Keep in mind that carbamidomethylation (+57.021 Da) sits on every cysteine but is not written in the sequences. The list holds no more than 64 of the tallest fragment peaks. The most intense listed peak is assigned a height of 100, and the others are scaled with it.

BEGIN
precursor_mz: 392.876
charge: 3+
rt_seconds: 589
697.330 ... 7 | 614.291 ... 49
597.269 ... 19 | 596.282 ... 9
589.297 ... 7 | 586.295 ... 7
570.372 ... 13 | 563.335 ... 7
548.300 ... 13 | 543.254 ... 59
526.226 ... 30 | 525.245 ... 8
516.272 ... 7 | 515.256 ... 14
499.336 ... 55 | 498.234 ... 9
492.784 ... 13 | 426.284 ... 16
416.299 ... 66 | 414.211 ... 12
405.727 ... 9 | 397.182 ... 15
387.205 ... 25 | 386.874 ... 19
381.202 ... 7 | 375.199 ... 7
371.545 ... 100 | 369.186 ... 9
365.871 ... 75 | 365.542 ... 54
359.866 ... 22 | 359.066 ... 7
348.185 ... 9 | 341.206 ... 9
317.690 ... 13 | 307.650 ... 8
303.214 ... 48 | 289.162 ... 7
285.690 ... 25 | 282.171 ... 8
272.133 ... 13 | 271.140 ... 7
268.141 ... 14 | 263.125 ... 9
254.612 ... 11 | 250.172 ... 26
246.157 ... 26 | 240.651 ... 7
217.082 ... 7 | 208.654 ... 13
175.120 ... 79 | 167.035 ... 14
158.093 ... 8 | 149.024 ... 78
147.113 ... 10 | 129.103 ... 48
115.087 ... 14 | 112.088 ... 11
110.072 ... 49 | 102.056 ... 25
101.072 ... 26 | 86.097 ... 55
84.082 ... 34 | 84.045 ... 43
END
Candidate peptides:
* QREEAM[+15.9949]LKR [99%]
Mods: oxidation on M6 | Molecular formula: C47H85N17O16S | Calculated mass: 1175.6081 Da | Share of listed intensity explained: 64% | Bond coverage: 6 of 8 | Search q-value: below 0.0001 | Protein match: Ribosomal protein/NADH dehydrogenase domain-containing protein (FUG_LOCUS356263, A0A2H3FWR2) | Position in protein: 148-156 | Taxon: Gibberella zeae | Order not fixed by the main ion series: Q1-E3
Peak assignments:
y1: 175.12
y2: 303.21
y3: 416.30
y3++: 208.65
y4: 563.34
y4++: 282.17
y5++: 317.69
b3: 414.21
b4: 543.25
b4++: 272.13
b5: 614.29
b5++: 307.65
y1-NH3: 158.09
y4-CH4SO: 499.34
y4-CH4SO++: 250.17
y5-CH4SO: 570.37
y5-CH4SO++: 285.69
y8-NH3++: 516.27
b2-NH3: 268.14
b3-NH3: 397.18
b4-H2O: 525.25
b4-NH3: 526.23
b4-H2O++: 263.13
b5-H2O: 596.28
b5-NH3: 597.27
b6-CH4SO: 697.33
a1: 101.07
a4: 515.26
a5: 586.30
precursor-CH4SO+++: 371.55
precursor-H2O+++: 386.87
precursor-NH3+++: 387.21
immonium E-H2O: 84.05
immonium K-NH3: 84.08
immonium L/I: 86.10
immonium E: 102.06
immonium R-NH3: 112.09

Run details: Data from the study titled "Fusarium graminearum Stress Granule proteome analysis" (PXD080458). The sample derives from Fusarium graminearum. Sample conditions: extract: stress granule-enriched fraction. The sample was digested using trypsin. What were the spectra measured on? Q Exactive.